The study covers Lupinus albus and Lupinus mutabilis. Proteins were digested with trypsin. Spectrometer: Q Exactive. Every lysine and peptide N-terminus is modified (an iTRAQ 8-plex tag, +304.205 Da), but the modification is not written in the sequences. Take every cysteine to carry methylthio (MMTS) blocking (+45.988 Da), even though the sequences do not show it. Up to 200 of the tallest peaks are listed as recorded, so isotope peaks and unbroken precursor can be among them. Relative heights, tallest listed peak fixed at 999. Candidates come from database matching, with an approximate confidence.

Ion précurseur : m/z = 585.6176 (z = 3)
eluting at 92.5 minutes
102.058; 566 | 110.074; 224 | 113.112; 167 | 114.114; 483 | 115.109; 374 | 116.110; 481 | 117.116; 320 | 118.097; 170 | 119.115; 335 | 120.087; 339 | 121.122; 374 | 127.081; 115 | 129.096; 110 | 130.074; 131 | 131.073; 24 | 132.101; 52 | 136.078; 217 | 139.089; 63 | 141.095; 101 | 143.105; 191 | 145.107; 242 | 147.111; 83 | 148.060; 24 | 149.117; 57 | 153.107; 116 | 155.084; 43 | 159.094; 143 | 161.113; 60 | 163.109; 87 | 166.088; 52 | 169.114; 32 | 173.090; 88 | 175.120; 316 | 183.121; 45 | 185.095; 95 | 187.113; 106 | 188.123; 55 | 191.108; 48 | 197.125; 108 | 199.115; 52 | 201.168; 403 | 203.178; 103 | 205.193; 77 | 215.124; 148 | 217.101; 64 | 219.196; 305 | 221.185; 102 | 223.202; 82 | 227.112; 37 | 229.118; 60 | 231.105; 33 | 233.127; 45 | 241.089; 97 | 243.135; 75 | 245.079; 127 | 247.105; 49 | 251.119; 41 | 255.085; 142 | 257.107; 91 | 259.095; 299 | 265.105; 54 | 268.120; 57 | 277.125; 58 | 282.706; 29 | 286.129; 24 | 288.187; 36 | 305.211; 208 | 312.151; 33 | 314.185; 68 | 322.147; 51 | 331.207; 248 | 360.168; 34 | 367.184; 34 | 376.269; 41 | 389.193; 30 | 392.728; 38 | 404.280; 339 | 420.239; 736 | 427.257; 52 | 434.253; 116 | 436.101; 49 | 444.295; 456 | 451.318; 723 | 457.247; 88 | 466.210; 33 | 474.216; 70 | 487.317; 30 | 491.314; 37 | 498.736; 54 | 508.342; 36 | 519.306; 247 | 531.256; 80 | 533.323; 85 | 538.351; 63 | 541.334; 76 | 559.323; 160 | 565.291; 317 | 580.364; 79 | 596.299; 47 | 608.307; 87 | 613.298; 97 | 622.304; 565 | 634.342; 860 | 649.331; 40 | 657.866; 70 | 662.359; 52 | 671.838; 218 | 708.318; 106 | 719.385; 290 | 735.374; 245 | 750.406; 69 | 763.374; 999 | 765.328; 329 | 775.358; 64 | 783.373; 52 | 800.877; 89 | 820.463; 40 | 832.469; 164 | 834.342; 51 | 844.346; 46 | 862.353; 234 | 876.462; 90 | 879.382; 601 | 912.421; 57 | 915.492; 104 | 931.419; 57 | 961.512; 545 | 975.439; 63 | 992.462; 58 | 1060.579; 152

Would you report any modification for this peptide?
None.

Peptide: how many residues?
A total of 13 residues.

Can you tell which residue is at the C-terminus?
It is arginine (R).

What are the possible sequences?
{"DVDEINGCDIGVR": "secure, 99%"}

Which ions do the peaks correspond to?
y1: 175.120
y3: 331.207
y4: 444.295
y5: 559.323
y6: 708.318
y7: 765.328
y8: 879.382
y9: 992.462
b1: 420.239
b2: 519.306
b3: 634.342
b4: 763.374
b5: 876.462
y3-NH3: 314.185
y8-NH3: 862.353
y9-NH3: 975.439
a2: 491.314
cleaved tag: 305.211
reporter: 113.112
reporter: 114.114
reporter: 115.109
reporter: 116.110
reporter: 117.116
reporter: 119.115
reporter: 121.122

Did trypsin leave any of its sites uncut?
No, none.

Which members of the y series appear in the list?
y1, y3, y4, y5, y6, y7, y8 and y9.